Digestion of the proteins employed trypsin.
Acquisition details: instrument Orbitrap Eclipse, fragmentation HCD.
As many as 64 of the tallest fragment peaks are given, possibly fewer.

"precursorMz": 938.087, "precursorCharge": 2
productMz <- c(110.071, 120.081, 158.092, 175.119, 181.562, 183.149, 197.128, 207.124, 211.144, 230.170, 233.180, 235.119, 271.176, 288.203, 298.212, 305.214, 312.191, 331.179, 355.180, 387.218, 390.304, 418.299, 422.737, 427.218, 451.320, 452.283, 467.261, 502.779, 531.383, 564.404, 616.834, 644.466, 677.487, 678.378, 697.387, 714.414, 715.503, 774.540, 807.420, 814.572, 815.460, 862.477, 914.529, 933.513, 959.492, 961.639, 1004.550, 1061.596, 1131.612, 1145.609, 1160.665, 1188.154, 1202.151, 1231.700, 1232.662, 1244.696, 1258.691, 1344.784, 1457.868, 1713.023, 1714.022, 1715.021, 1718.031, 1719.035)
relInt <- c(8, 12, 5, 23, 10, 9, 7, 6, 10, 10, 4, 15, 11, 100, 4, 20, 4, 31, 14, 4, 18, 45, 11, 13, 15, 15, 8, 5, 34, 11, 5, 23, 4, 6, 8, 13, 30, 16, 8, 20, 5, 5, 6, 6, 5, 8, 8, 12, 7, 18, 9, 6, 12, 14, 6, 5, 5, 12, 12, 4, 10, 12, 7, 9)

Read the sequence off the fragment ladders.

Neutral precursor mass: 1874.159 Da, from m/z 938.087 at charge 2+.

Here is the y series, read from the C-terminus and starting from water plus a proton (19.018):
y1 175.119: +156.101 = R
y2 288.203: +113.084 = L/I
y? 714.414: +426.211 = an open gap
y? 815.460: +101.046 = T
y? 914.529: +99.069 = V
y? 1061.596: +147.067 = F
y? 1160.665: +99.069 = V
y? 1231.700: +71.035 = A
y? 1344.784: +113.084 = L/I
y? 1457.868: +113.084 = L/I
Last y ion to MH+: 417.30 = L/I with the terminal +304.21

From the N-terminus, the b series, with one proton (1.007) as its origin:
b1 418.299: +417.292 = L/I with the terminal +304.21
b2 531.383: +113.084 = L/I
b3 644.466: +113.083 = L/I
b4 715.503: +71.037 = A
b5 814.572: +99.069 = V
b6 961.639: +147.067 = F

From these steps alone: (+304.21)-LLLAVFVT{426.211}LR. L = Leu or Ile.

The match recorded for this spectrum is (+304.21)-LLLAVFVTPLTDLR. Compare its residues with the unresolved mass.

The gap of 426.211 is PLTD, calculated 426.211.
Peptide mass: 1874.157 Da (calculated).

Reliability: 99%
Fragment annotation: immonium F = 120.081; y1-NH3 = 158.092; y1 = 175.119; internal-PL-CO = 183.149; internal-PL = 211.144; y2-NH3 = 271.176; y2 = 288.203; internal-LLA = 298.212; cleaved tag = 305.214; internal-TPL = 312.191; a1 = 390.304; b1 = 418.299; internal-PLTD = 427.218; b2 = 531.383; b3 = 644.466; y6-NH3 = 697.387; y6 = 714.414; b4 = 715.503; b5 = 814.572; y7 = 815.460; y8 = 914.529; b6 = 961.639; y9 = 1061.596; y10 = 1160.665; y11 = 1231.700; y12 = 1344.784; y13 = 1457.868